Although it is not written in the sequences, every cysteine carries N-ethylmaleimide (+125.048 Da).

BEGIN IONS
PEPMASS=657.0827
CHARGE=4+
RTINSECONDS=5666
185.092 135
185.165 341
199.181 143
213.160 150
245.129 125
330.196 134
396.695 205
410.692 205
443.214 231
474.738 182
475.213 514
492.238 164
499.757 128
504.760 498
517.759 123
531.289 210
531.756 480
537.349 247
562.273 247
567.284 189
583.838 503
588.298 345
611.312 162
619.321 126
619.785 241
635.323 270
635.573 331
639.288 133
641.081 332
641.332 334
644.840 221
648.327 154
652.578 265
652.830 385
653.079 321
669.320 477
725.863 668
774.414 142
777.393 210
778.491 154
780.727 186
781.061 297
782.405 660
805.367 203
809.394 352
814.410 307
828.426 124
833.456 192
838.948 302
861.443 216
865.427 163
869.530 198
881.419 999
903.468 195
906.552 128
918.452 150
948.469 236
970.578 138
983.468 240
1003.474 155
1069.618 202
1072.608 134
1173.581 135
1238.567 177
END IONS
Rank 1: SPTHM[Oxidation]LHEIILVDDFSDKENLR [99%]
Modified residues: oxidation on M5
Chemical formula: C114H181N31O38S
Calculated monoisotopic mass: 2624.2905 Da
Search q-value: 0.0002
Taxon: Drosophila melanogaster
Neutral mass: 2624.302 Da
Residues the ladder does not order: H4-H7, E19-R22
Peak identities:
b2	185.09
int LV-CO	185.17
int LV	213.16
y5(2+)	330.20
b7(2+)	410.69
int LVDD	443.21
b8(2+)	475.21
y8(2+)	504.76
y4	531.29
b9(2+)	531.76
y9(2+)	562.27
b10(2+)	588.30
b6-CH4SO	619.32
y10(2+)	619.79
y21(4+)	635.32
y21(4+) iso1	635.57
precursor-CH4SO(4+)	641.08
precursor-CH4SO(4+) iso1	641.33
b11(2+)	644.84
precursor-H2O(4+)	652.58
precursor-NH3(4+)	652.83
precursor-NH3(4+) iso1	653.08
y11(2+)	669.32
y12(2+)	725.86
y6	774.41
y19(3+)	780.73
y19(3+) iso1	781.06
y13(2+)	782.41
b14(2+)	809.39
y20(3+)	814.41
y14(2+)	838.95
y7	861.44
y15(2+)	903.47
y10	1238.57

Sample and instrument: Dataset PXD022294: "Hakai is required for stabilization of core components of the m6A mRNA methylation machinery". Biological source: Drosophila melanogaster. Experimental condition: strain: S2R+; material: cells; silac mix: Hakai knockdown (heavy) vs lacZ control knockdown (light), forward. The protease used was trypsin. Fragmentation was carried out by HCD, with Q Exactive Plus as the instrument.